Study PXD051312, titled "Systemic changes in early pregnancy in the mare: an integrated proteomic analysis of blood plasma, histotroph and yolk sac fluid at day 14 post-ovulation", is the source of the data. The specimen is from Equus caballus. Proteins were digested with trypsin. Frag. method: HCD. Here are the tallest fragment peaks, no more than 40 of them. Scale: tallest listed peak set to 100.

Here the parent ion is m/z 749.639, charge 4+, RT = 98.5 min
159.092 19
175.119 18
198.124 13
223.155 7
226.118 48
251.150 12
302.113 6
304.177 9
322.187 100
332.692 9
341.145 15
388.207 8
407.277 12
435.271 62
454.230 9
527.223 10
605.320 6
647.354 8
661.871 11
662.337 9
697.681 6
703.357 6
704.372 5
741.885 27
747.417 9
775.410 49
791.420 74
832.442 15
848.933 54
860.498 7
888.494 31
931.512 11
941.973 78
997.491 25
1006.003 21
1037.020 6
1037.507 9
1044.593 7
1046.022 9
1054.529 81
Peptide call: ALHIPDQLPQWDVC(+57.02)NFLVNLQYRR - 99%
Mods: carbamidomethylation on C14
Theoretical neutral mass: 2994.5287 Da
Share of listed intensity explained: 95%
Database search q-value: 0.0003
Measured neutral mass: 2994.527 Da
Residues the ladder does not order: A1-H3, P5-D6, N15-R23
Assigned peaks: 159.092 [imm. W] | 175.119 [y1] | 198.124 [int. PQ-CO] | 223.155 [int. LH-CO] | 226.118 [int. PQ] | 251.150 [int. LH] | 302.113 [int. WD] | 304.177 [b3-H2O] | 322.187 [b3] | 341.145 [int. PDQ] | 388.207 [b7++] | 407.277 [a4] | 435.271 [b4] | 454.230 [int. IPDQ] | 527.223 [int. PQWD] | 605.320 [y4-NH3] | 647.354 [b6] | 661.871 [y10++] | 703.357 [y16+++] | 741.885 [y11++] | 747.417 [a7] | 775.410 [b7] | 791.420 [y12++] | 832.442 [y6-NH3] | 848.933 [y13++] | 860.498 [a8] | 888.494 [b8] | 931.512 [y7-NH3] | 941.973 [y14++] | 997.491 [y15-NH3++] | 1006.003 [y15++] | 1044.593 [y8-NH3] | 1046.022 [y16-NH3++] | 1054.529 [y16++]